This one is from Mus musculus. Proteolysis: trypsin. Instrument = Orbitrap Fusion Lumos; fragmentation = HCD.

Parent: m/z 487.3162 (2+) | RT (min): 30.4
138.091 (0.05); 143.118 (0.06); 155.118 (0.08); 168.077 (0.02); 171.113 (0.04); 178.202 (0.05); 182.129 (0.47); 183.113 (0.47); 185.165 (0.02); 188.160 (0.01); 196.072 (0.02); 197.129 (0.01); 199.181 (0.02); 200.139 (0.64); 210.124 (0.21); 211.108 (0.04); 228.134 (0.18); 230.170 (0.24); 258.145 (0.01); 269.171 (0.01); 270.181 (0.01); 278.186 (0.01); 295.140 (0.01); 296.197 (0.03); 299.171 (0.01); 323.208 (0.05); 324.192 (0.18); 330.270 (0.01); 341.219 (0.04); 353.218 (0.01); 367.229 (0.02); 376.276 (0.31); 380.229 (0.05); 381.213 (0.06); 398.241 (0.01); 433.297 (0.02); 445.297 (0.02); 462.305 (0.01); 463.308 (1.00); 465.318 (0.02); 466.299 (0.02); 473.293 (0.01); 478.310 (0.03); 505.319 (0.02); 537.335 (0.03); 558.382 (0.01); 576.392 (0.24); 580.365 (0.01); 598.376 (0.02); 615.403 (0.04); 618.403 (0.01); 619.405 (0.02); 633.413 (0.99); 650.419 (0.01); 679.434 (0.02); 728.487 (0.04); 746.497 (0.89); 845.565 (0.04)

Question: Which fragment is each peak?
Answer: y1 376.276, y2 463.308, y3 576.392, y4 633.413, y5 746.497, y6 845.565, b2 228.134, b3 341.219, b4 398.241, y2-H2O 445.297, y3-H2O 558.382, y4-H2O 615.403, y5-H2O 728.487, b2-H2O 210.124, b2-NH3 211.108, b3-H2O 323.208, b3-NH3 324.192, b4-H2O 380.229, b4-NH3 381.213, a2 200.139, p-H2O^2 478.310, int LG-CO 143.118, int LG 171.113, int GLS 258.145, int VLG 270.181, intact tag 230.170

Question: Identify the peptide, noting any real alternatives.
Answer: QVLGLSK[+229.1629] - very high, 99%

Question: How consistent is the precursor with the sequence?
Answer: Taking 487.3158 as the calculated m/z, the error equals +0.8 ppm.

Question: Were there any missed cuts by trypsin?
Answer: Missed cleavages: none.

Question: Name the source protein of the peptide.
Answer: GTP cyclohydrolase 1 (Gch1, Q05915), residues 152 to 158.